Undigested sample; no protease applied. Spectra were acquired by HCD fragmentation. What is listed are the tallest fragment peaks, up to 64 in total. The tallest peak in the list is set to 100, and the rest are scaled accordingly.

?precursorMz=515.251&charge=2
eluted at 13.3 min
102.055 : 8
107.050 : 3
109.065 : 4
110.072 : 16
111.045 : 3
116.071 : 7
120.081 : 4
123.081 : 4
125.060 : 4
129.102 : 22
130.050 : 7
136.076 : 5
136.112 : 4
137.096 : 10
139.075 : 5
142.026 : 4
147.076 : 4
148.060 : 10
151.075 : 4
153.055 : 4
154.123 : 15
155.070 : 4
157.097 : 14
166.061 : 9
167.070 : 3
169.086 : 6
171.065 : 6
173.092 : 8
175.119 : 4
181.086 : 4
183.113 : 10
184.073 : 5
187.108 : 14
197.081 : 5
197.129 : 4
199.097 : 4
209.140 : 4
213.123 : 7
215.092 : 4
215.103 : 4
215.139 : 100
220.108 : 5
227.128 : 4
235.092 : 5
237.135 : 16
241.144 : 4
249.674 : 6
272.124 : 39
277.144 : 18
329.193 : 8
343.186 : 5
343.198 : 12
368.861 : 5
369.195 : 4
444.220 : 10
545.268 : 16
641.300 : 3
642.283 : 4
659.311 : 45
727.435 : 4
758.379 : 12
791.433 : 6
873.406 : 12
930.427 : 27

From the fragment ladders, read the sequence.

The neutral mass calculated from the precursor m/z 515.251 and charge 2+ is 1028.487 Da.

y series, reading in from the C-terminus, initial value water plus a proton (19.018):
y2 173.092: +154.074 = perhaps G + P (order unknown)
y3 329.193: +156.101 = R
y4 444.220: +115.027 = D
y5 545.268: +101.048 = T
y6 659.311: +114.043 = N
y7 758.379: +99.068 = V
y8 873.406: +115.027 = D
y9 930.427: +57.021 = G
What is left from the last y ion to MH+: 99.07 = V

b series (read from the N-terminus; start 1.007, a proton):
b ion 157.097: +156.090 = perhaps R, or G + V (order unknown)
b ion 272.124: +115.027 = D

Together the steps give VGDVNTDR[154.074 Da], with each open stretch written as its mass.

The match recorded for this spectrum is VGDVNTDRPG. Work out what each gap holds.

PG accounts for the 154.074 gap (calc. 154.074).
Its calculated mass is 1028.489 Da, and the precursor gives 1028.487.

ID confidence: 99%
Assigned peaks: a2 = 129.102; b2 = 157.097; y2 = 173.092; b3 = 272.124; y3 = 329.193; y4 = 444.220; y5 = 545.268; y6-H2O = 641.300; y6-NH3 = 642.283; y6 = 659.311; y7 = 758.379; y8 = 873.406; y9 = 930.427